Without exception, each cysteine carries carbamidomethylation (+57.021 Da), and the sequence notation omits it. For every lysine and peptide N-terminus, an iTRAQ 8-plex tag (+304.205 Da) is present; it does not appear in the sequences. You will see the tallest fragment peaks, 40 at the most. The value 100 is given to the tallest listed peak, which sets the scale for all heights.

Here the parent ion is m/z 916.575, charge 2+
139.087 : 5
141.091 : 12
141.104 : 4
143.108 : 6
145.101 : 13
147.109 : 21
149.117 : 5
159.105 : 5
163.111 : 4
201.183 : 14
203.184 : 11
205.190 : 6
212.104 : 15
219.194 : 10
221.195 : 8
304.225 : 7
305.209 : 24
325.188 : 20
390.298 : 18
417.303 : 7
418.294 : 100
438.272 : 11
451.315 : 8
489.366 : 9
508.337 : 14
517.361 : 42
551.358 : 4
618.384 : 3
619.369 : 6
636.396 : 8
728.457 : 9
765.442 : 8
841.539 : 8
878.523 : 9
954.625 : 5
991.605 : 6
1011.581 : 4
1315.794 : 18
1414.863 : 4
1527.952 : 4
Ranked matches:
1. IVPNILLEQGK | 99%
Mods: only the fixed ones
Bonds covered: 9 of 10
Order not fixed by the main ion series: P3-N4
Explained peaks:
y_1	451.315
y_2	508.337
y_3	636.396
y_4	765.442
y_5	878.523
y_6	991.605
y_9	1315.794
y_10	1414.863
b_1	418.294
b_2	517.361
b_4	728.457
b_5	841.539
b_6	954.625
y_3-H2O	618.384
y_3-NH3	619.369
a_1	390.298
a_2	489.366
PN internal	212.104
PNI internal	325.188
PNIL internal	438.272
whole tag	305.209

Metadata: Source species: Capra hircus. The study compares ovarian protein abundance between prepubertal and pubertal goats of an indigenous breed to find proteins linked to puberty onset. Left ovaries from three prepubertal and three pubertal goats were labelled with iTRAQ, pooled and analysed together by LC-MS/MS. Proteolytic enzyme: trypsin. Mass spectrometer: Q Exactive HF.